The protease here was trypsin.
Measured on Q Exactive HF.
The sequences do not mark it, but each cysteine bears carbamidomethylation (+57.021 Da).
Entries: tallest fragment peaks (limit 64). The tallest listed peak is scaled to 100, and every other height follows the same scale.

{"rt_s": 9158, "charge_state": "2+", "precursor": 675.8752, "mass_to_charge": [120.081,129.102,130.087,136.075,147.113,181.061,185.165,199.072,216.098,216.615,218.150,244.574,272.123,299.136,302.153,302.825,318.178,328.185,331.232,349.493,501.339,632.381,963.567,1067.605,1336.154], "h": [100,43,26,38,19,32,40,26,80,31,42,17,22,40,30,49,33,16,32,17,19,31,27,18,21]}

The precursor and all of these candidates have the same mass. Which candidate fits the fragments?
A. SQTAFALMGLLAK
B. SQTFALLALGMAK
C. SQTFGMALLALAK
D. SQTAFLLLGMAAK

Choose A, SQTAFALMGLLAK.

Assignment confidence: almost certain, 99%
Assignments:
120.08: immonium F
129.10: y1-18
130.09: y1-17
147.11: y1
199.07: b2-17
216.10: b2
218.15: y2
299.14: b3-18
302.15: int. LMG
331.23: y3
501.34: y5
632.38: y6
963.57: y9